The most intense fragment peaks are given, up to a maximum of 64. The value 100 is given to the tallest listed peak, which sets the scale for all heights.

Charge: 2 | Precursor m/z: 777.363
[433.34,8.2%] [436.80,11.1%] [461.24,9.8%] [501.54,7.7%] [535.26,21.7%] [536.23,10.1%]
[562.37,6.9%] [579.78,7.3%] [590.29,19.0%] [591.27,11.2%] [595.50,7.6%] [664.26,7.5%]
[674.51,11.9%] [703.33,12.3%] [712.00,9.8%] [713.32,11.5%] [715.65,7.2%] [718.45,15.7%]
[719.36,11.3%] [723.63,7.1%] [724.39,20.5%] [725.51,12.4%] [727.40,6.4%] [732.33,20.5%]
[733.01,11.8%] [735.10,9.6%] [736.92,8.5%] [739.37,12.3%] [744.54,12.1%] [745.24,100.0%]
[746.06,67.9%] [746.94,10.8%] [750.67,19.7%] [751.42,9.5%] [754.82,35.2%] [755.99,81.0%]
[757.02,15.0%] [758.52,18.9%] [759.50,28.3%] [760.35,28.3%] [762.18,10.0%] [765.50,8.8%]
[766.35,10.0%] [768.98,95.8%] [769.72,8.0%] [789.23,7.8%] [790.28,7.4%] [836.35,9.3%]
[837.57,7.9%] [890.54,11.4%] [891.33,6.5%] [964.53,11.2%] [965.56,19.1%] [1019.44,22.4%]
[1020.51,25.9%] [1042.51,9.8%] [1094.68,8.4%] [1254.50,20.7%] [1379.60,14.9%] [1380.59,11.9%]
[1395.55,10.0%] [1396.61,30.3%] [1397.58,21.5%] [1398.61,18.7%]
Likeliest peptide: [+229.1629]-AC[+57.0215]EQATEC[+57.0215]TVR
Certainty: 0.99
Calculated monoisotopic mass: 1552.7177 Da | Share of listed intensity explained: 17% | Bonds covered: 7 of 10 | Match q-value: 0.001 | From protein: Cation-independent mannose-6-phosphate receptor (Igf2r, G3V824) | Residues: 1636-1646 | Organism: Rattus norvegicus | Cleavage: one end was not made by the enzyme
Explained peaks:
[433.34,8.2%] [a2] [436.80,11.1%] [?] [461.24,9.8%] [b2] [501.54,7.7%] [?] [535.26,21.7%] [y4] [536.23,10.1%] [y4 iso1]
[562.37,6.9%] [a3] [579.78,7.3%] [?] [590.29,19.0%] [b3] [591.27,11.2%] [?] [595.50,7.6%] [?] [664.26,7.5%] [y5]
[674.51,11.9%] [?] [703.33,12.3%] [?] [712.00,9.8%] [?] [713.32,11.5%] [?] [715.65,7.2%] [?] [718.45,15.7%] [b4]
[719.36,11.3%] [?] [723.63,7.1%] [?] [724.39,20.5%] [?] [725.51,12.4%] [?] [727.40,6.4%] [?] [732.33,20.5%] [?]
[733.01,11.8%] [?] [735.10,9.6%] [?] [736.92,8.5%] [?] [739.37,12.3%] [?] [744.54,12.1%] [?] [745.24,100.0%] [?]
[746.06,67.9%] [?] [746.94,10.8%] [?] [750.67,19.7%] [?] [751.42,9.5%] [?] [754.82,35.2%] [?] [755.99,81.0%] [?]
[757.02,15.0%] [?] [758.52,18.9%] [?] [759.50,28.3%] [?] [760.35,28.3%] [?] [762.18,10.0%] [?] [765.50,8.8%] [y6]
[766.35,10.0%] [?] [768.98,95.8%] [?] [769.72,8.0%] [?] [789.23,7.8%] [b5] [790.28,7.4%] [?] [836.35,9.3%] [y7]
[837.57,7.9%] [?] [890.54,11.4%] [b6] [891.33,6.5%] [?] [964.53,11.2%] [y8] [965.56,19.1%] [?] [1019.44,22.4%] [b7]
[1020.51,25.9%] [?] [1042.51,9.8%] [?] [1094.68,8.4%] [?] [1254.50,20.7%] [?] [1379.60,14.9%] [b10] [1380.59,11.9%] [b10 iso1]
[1395.55,10.0%] [?] [1396.61,30.3%] [?] [1397.58,21.5%] [?] [1398.61,18.7%] [?]

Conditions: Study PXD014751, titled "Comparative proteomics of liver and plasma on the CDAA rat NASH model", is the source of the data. The sample comes from Rattus norvegicus. Sample conditions: strain: Han Wistar (RjHan:WI); time: 12 weeks on diet; diet: CDAA and CSAA animals mixed in one TMT plex. Digestion: trypsin. Instrument = Orbitrap Fusion Lumos; fragmentation = CID. The fragment scans are low resolution (about ±0.5 m/z).